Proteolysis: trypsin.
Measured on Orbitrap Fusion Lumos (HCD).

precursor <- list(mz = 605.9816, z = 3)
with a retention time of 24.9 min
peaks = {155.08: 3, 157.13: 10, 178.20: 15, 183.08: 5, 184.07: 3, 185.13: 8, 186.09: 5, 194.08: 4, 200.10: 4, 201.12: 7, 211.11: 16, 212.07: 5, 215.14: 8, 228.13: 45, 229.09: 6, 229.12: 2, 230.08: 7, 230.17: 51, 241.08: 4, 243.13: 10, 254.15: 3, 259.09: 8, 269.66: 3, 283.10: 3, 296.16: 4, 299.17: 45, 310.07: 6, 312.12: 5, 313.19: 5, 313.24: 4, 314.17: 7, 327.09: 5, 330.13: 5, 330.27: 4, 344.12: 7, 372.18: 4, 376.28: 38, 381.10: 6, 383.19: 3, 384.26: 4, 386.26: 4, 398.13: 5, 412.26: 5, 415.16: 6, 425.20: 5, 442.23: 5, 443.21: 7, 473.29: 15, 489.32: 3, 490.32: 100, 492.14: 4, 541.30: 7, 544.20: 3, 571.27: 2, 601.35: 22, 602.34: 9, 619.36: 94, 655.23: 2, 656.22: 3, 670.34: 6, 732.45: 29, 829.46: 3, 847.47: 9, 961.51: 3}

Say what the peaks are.
376.28 is y1 +K(tmt), 490.32 is y2 +N, 619.36 is y3 +E, 732.45 is y4 +L, 847.47 is y5 +D, 961.51 is y6 +N, 228.13 is b2 +VQ, 299.17 is b3 +A, 412.26 is b4 +L, 541.30 is b5 +E, 670.34 is b6 +E, 473.29 is y2-NH3, 601.35 is y3-H2O, 602.34 is y3-NH3, 829.46 is y5-H2O, 211.11 is b2-NH3, 384.26 is a4, 157.13 is AL-CO internal, 185.13 is AL internal, 186.09 is AN internal, 200.10 is QA internal, 201.12 is DL-CO internal, 215.14 is LE-CO internal, 229.09 is NN internal, 229.12 is DL internal, 230.08 is ND internal, 241.08 is EE-H2O internal, 243.13 is LE internal, 259.09 is EE internal, 296.16 is ALE-H2O internal, 312.12 is EEA-H2O internal, 313.19 is QAL internal, 314.17 is ALE internal, 330.13 is EEA internal, 344.12 is NND internal, 372.18 is LEE internal, 415.16 is ANND internal, 442.23 is QALE internal, 443.21 is ALEE internal, 230.17 is whole tag

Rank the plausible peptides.
VQALEEANNDLENK(tmt)
Posterior probability: 99%

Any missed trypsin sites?
No missed cleavages.